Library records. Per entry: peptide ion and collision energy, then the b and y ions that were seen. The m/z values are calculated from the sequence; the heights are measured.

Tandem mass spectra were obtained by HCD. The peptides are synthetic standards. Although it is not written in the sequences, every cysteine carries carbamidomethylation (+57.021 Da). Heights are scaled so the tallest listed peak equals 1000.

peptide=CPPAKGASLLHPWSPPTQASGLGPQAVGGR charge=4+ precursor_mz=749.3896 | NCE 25
175.1190|94 = y1
289.1619|110 = y3
342.6930|348 = y7 2+
371.2037|109 = y8 2+
388.2303|95 = y4
427.7458|68 = y9 2+
459.2674|86 = y5
566.8002|126 = b11 2+
587.3260|113 = y6
599.9750|72 = b17 3+
666.3403|304 = b19 3+
667.3414|136 = y20 3+
682.3341|109 = b7
684.3787|709 = y7
695.3509|75 = b20 3+
708.3663|288 = b13 2+
714.3581|96 = b21 3+
741.4002|1000 = y8
751.8823|431 = b14 2+
790.4130|101 = y17 2+
800.4086|74 = b15 2+
854.4843|170 = y9
869.7761|91 = b26 3+
882.4502|140 = b9
883.4526|104 = y18 2+
899.4589|191 = b17 2+
911.5057|423 = y10
963.4882|176 = b18 2+
998.5378|217 = y11
999.0067|80 = b19 2+
1069.5748|107 = y12
1071.0334|228 = b21 2+
1127.5756|130 = b22 2+
1132.5931|117 = b11
1157.1085|130 = y23 2+

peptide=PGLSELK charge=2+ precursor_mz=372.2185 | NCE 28
147.1128|267 = y1
155.0815|240 = b2
260.1969|395 = y2
268.1656|104 = b3
355.1976|60 = b4
389.2395|31 = y3
476.2715|172 = y4
484.2402|197 = b5
589.3555|183 = y5
597.3243|33 = b6
646.3770|1000 = y6

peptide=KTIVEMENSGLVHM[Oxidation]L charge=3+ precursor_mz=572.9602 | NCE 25
132.1019|196 = y1
230.1499|45 = b2
279.1373|118 = y2
286.1761|18 = b5 2+
314.6780|135 = y5 2+
343.1887|71 = y6 2+
343.2340|123 = b3
351.6964|18 = b6 2+
386.7047|168 = y7 2+
416.1962|503 = y3
442.3024|282 = b4
443.7262|126 = y8 2+
473.2391|117 = b8 2+
508.2475|142 = y9 2+
515.2646|1000 = y4
516.7551|411 = b9 2+
545.2659|132 = b10 2+
571.3450|498 = b5
601.8079|25 = b11 2+
628.3487|277 = y5
638.2890|21 = y11 2+
685.3702|757 = y6
687.8232|13 = y12 2+
702.3855|386 = b6
719.8716|21 = b13 2+
744.3653|15 = y13 2+
772.4022|340 = y7
793.3893|52 = b14 2+
831.4280|344 = b7
886.4451|214 = y8
945.4710|184 = b8
1015.4877|48 = y9
1032.5031|61 = b9
1089.5245|127 = b10
1202.6085|25 = b11